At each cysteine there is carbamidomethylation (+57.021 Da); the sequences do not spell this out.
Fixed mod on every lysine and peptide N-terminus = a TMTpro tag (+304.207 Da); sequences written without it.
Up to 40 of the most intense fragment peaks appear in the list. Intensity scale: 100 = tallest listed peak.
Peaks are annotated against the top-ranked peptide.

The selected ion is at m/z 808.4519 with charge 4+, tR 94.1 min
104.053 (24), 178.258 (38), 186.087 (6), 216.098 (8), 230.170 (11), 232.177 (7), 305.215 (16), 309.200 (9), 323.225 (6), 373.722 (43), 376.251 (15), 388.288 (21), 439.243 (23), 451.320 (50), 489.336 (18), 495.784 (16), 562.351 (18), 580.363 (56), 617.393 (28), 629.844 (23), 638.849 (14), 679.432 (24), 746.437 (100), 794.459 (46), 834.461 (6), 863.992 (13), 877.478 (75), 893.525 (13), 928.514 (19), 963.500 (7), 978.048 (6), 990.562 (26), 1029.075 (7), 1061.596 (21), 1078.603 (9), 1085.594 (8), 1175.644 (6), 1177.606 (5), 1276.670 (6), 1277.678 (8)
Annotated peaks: y1 451.32 | y2 580.36 | y3 679.43 | y4 794.46 | y5 893.53 | y7 1078.60 | y10^2 863.99 | y11^2 928.51 | y12^2 978.05 | y14^2 1085.59 | b1 376.25 | b2 489.34 | b3 617.39 | b4 746.44 | b5 877.48 | b6 990.56 | b7 1061.60 | b8 1175.64 | y2-H2O 562.35 | internal AN 186.09 | internal NT 216.10 | imm M 104.05 | intact tag 305.22
Best candidate: ALQEMLANTVEKSEGQVDVEK [0.99]
Modified residues: only the fixed ones
Calculated monoisotopic mass: 3229.7686 Da
Mass error: +3.1 ppm
Intensity explained: 71%
Backbone bonds with an ion: 17 of 20
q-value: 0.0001
From protein: Ryanodine receptor 2 (Ryr2, E9Q401)
Position in protein: 77-97
Species: Mus musculus
Stretches of unproven order: K12-E14, G15-Q16

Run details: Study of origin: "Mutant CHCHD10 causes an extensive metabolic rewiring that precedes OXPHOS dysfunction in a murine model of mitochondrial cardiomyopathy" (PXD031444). The sample derives from Mus musculus. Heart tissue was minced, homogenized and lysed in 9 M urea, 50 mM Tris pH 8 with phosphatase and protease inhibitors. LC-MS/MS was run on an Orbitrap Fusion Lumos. Experimental condition: material: heart. Cleavage enzyme: trypsin. Mass spectrometer: Orbitrap Fusion Lumos. Fragmentation method: HCD.